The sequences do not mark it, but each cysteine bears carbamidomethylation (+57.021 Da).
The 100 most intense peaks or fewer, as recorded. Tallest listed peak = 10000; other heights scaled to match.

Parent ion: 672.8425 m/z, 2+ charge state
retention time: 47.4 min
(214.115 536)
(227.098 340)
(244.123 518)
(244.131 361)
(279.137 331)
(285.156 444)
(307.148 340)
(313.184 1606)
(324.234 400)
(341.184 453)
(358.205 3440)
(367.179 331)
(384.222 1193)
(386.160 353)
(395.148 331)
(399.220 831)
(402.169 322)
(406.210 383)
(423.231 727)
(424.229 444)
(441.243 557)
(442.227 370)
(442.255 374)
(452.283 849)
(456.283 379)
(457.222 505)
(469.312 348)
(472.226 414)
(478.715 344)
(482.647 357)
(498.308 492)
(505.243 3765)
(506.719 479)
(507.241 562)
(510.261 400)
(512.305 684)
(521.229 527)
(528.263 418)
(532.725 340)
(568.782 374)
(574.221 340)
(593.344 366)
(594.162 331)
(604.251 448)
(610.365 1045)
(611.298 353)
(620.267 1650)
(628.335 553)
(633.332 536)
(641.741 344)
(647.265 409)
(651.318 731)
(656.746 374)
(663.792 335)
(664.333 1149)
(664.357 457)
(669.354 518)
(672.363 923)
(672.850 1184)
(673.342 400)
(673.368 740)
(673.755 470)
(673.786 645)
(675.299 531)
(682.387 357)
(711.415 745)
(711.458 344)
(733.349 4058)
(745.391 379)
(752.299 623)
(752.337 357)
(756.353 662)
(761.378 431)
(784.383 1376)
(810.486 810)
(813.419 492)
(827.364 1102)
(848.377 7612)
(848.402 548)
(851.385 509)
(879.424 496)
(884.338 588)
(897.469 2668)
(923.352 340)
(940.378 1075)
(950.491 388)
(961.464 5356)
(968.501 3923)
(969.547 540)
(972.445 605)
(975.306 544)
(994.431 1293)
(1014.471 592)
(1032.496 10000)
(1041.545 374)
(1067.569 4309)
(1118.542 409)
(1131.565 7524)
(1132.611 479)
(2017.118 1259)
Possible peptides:
* NVVALDIDM(+15.99)PNK, 99%
Modifications: oxidation on M9 | Chemical formula: C57H97N15O20S | Monoisotopic mass: 1343.6755 Da | Share of listed intensity explained: 58% | Cleavages seen: 8 of 11 | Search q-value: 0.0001 | Protein match: Low-density lipoprotein receptor-like (ldlrb, A0A8D0DDB6) | Stretches of unproven order: N1-V2, P10-K12
Peak identities: 1032.496 [y9] | 848.377 [y7] | 1131.565 [y10] | 961.464 [y8] | 1067.569 [y10-64] | 733.349 [y6] | 968.501 [y9-64] | 505.243 [y4] | 358.205 [y3] | 620.267 [y5] | 313.184 [b3] | 784.383 [y7-64] | 384.222 [b4] | 664.333 [parent-17(2+)] | 399.220 [internal VALD] | 441.243 [y4-64] | 214.115 [b2] | 669.354 [y6-64] | 341.184 [y3-17] | 472.226 [y8-18(2+)] | 244.131 [y2-17] | 367.179 [y6(2+)]

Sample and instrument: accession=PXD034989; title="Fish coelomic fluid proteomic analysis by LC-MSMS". The proteins were cleaved with trypsin. Instrument of acquisition: timsTOF Pro.